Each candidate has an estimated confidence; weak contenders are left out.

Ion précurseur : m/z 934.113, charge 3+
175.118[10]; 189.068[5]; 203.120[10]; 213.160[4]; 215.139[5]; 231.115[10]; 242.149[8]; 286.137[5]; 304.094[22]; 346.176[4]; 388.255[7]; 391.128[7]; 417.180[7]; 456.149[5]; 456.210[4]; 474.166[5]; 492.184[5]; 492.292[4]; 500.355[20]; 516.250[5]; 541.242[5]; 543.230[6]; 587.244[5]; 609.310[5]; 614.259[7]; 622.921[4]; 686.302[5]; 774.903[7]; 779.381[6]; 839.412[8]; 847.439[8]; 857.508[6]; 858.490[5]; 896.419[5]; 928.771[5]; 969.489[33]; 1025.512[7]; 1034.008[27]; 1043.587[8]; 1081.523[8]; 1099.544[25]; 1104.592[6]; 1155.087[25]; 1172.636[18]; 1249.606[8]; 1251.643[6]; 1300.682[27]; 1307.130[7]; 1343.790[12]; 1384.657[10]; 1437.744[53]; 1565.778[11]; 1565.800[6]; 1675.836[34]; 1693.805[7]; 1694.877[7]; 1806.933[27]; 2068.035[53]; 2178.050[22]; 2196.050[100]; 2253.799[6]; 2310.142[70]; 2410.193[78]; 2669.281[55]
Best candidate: MGDSTLEEMIQQHQEWLEDLVIR
Confidence: very high, 99%
Runners-up: n/a
Mods: none; Share of listed intensity explained: 64%; Observed mass: 2799.317 Da
Peak identities: y17 2196.050, y19 2410.193, y22 2669.281, y11 1437.744, y13-H2O 1675.836, y15^2+ 969.489, y14 1806.933, y10 1300.682, y16^2+ 1034.008, y18^2+ 1155.087, y17-H2O 2178.050, b3 304.094, y4 500.355, y9 1172.636, y1 175.118, y8 1043.587, y13^2+ 847.439, internal IQ 242.149, b4 391.128, y16-NH3^2+ 1025.512, y12-NH3^2+ 774.903, y7 857.508, y12 1565.800, b5-H2O 474.166, b6-H2O 587.244, b2 189.068, b5 492.184, internal TL 215.139, internal LV 213.160

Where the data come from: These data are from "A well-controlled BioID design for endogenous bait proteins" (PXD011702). The biological material was derived from Homo sapiens. HCT116 cells, doxorubicin 1 µM and biotin 50 µM for 24 h, RIPA lysis, streptavidin bead enrichment of biotinylated proteins, on-bead trypsin digestion, label-free LC-MS/MS on Q Exactive (HCD). Sample conditions: strain: HCT116; material: cells; treatment: doxorubicin and biotin; dose: doxorubicin 1 µM; biotin 50 µM; time: 24 h; medium: McCoy's 5A with dialyzed FBS; extract: streptavidin enrichment of biotinylated proteins. Peptides were generated by digestion with trypsin. For these measurements the instrument was Q Exactive. Charge deconvolution was applied to those fragments whose charge was readable.